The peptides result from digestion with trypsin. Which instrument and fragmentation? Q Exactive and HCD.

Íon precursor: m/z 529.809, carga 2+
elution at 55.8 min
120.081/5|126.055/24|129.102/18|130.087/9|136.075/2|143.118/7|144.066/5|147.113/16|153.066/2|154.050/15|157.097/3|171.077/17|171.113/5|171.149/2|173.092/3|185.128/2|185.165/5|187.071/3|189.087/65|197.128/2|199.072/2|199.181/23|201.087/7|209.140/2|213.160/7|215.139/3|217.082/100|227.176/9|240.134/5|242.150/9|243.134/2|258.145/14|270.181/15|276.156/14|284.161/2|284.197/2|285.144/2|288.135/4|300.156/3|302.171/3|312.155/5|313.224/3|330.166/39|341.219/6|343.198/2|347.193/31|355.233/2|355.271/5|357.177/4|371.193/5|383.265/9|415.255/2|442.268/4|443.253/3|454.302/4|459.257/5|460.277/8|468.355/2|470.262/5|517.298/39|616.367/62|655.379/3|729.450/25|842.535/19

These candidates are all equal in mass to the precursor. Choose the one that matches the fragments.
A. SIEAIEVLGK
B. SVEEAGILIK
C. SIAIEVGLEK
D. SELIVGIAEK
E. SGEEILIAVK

Choose D, SELIVGIAEK.

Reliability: high, 99%
What each peak is: 147.113 y1; 276.156 y2; 347.193 y3; 460.277 y4; 517.298 y5; 616.367 y6; 729.450 y7; 842.535 y8; 217.082 b2; 330.166 b3; 443.253 b4; 129.102 y1-H2O; 130.087 y1-NH3; 258.145 y2-H2O; 442.268 y4-H2O; 199.072 b2-H2O; 312.155 b3-H2O; 189.087 a2; 302.171 a3; 415.255 a4; 143.118 GI-CO internal; 157.097 VG internal; 171.113 GI internal; 173.092 AE-CO internal; 185.128 IA internal; 185.165 IV-CO internal; 199.181 LI-CO internal; 201.087 AE internal; 213.160 IV internal; 215.139 EL-CO internal; 227.176 LI internal; 242.150 GIA internal; 243.134 EL internal; 270.181 IVG internal; 341.219 VGIA internal; 371.193 GIAE internal; 383.265 LIVG internal